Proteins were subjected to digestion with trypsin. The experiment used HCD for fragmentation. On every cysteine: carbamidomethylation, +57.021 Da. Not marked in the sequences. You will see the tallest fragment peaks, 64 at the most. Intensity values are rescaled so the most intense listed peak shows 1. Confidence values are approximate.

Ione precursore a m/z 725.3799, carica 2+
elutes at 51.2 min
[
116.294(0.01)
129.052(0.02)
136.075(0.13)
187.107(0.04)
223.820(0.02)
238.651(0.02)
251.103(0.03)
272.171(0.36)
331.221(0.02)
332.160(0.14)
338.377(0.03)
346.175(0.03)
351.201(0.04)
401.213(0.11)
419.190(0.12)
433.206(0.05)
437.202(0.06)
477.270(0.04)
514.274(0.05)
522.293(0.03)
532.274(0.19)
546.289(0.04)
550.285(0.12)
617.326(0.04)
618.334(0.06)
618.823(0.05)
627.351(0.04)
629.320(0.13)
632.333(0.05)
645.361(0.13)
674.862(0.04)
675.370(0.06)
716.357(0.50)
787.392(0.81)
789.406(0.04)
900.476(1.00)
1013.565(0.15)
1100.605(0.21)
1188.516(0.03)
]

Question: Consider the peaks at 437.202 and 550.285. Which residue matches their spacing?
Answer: Observed 113.083, residue mass 113.084, matched to leucine or isoleucine (L/I).

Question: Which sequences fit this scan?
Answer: VSYSILASDLEPR
Confidence in the match: confident, 99%

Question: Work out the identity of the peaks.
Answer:
mz,ion
900.476,y8
787.392,y7
716.357,y6
272.171,y2
532.274,b5-H2O
1013.565,y9
332.160,b3-H2O
136.075,Y immonium
645.361,b6-H2O
629.320,y5
550.285,b5
419.190,b4-H2O
401.213,y3
437.202,b4
632.333,y11++
477.270,int(YSIL)
187.107,b2
522.293,a5
251.103,int(SY)

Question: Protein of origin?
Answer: Protocadherin gamma-B1 (PCDHGB1, Q9Y5G3), residues 483 to 495.